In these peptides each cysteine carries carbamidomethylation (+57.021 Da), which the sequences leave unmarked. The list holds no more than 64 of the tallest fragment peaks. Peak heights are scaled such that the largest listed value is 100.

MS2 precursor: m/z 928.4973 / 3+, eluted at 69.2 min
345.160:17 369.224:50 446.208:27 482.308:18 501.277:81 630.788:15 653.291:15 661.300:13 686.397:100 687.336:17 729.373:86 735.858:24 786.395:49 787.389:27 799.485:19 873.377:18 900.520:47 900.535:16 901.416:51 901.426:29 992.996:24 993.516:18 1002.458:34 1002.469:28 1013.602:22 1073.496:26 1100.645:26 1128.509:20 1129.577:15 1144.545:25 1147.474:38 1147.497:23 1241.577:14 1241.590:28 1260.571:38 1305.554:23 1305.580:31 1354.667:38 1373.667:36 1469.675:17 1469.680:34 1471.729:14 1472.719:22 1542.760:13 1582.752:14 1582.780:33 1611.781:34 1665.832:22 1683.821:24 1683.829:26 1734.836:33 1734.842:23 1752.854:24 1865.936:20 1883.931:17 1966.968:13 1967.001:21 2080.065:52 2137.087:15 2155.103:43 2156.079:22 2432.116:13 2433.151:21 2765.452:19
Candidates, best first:
1. IGMGTNSPDPSALLDLTSLTLGFLPPR: 0.50
2. IGMGTNSPDPSAILDLTSLTLGFLPPR: 0.50
I/L variants: identical fragment masses.
Neutral mass: 2782.470 Da
Fragment ions under the best match:
m/z 686.397: y6+
m/z 2080.065: b21-H2O+
m/z 369.224: y3+
m/z 2155.103: b22+
m/z 1354.667: b14+
m/z 1469.680: b15+
m/z 1582.780: b16+
m/z 1683.829: b17+
m/z 1100.645: y10+
m/z 1752.854: b18-H2O+
m/z 1665.832: b17-H2O+
m/z 1013.602: y9+
m/z 1865.936: b19-H2O+
m/z 1128.509: b12+
m/z 799.485: y7+
m/z 482.308: y4+
m/z 873.377: b9+
m/z 1883.931: b19+
m/z 900.535: y8+
m/z 2137.087: b22-H2O+
m/z 1241.577: b13+
m/z 661.300: b7+
m/z 1966.968: b20-H2O+

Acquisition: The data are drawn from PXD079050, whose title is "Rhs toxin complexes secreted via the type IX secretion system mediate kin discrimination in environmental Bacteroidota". The sample is from Chryseobacterium nematophagum. Experimental condition: material: culture supernatant (secreted proteins); genotype: wild type; time: overnight culture; extract: TCA precipitation. enzyme=trypsin. Mass spectrometer used: timsTOF HT.